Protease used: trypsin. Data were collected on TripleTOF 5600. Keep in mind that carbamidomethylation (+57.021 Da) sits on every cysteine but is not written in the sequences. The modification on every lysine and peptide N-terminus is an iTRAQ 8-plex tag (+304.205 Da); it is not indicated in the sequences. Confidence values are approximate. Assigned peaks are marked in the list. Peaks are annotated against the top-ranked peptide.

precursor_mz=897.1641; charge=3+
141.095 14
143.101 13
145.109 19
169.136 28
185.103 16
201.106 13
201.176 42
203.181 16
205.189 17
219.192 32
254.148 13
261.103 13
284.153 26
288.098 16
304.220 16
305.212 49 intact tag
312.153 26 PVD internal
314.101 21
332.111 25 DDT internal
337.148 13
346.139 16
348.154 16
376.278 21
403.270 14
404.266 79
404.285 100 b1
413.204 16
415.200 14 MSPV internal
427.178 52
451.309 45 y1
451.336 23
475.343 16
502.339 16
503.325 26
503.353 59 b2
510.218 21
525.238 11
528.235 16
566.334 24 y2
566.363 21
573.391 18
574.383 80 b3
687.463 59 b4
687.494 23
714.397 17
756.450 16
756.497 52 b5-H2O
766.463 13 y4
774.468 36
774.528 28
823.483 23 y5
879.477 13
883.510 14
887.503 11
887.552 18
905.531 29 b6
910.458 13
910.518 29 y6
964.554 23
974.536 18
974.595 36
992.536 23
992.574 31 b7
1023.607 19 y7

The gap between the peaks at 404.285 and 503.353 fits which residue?
The peaks are 99.068 apart, matching valine (V) with residue mass 99.068.

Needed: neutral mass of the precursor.
M = (m/z − 1.00728) × 3 = 2688.470 Da.

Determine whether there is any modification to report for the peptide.
Nope.

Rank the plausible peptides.
- VVALSMSPVDDTFISGSLDK, 99%

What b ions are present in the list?
b1, b2, b3, b4, b6 and b7.

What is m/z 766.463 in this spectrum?
The ion y4 gives the peak at m/z 766.463; it corresponds to the last 4 residues (SLDK), charge 1+.